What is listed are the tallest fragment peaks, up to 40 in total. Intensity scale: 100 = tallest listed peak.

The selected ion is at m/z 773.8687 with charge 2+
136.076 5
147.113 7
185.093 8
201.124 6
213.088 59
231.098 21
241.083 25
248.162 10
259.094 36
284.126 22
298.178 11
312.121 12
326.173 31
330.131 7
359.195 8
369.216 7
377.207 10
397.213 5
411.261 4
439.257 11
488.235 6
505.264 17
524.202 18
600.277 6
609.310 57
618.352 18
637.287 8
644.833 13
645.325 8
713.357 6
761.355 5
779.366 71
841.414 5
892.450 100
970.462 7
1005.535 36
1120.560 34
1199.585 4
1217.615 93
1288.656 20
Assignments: y1+ +K 147.113, y2+ +T 248.162, y3+ +E 377.207, y4+ +Q 505.264, y5+ +L 618.352, y6+ +C(cm) 779.366, y7+ +L 892.450, y8+ +I 1005.535, y9+ +D 1120.560, y10+ +P 1217.615, y10++ 609.310, y11+ +A 1288.656, y11++ 644.833, b2+ +EE 259.094, b3+ +A 330.131, y3-H2O+ 359.195, y4-NH3+ 488.235, y6-H2O+ 761.355, b2-H2O+ 241.083, b3-H2O+ 312.121, b5-H2O+ 524.202, b6-H2O+ 637.287, a2+ 231.098, internal-PD-CO 185.093, internal-PD 213.088, internal-APD 284.126, internal-PDI 326.173, internal-APDI 397.213, internal-PDIL 439.257, internal-PDILC(cm) 600.277, internal-PDILC(cm)L 713.357
Leading candidate: EEAPDILC(cm)LQETK
Confidence: secure
Alternatives: none found
Elemental formula: C65H107N15O26S; Precursor error: -0.3 ppm; Matched intensity: 93%; Backbone bonds with an ion: 11 of 12; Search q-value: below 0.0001; Source protein: DNA repair nuclease/redox regulator APEX1 (Apex1, P28352); Residues: 85-97; Species: Mus musculus; Measured neutral mass: 1545.723 Da

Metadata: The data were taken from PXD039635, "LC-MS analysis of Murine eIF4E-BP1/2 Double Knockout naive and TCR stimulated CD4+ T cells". The sample is from Mus musculus. Recorded for this sample: material: CD4+ T cells. The protease here was trypsin. Instrument used: Orbitrap Fusion.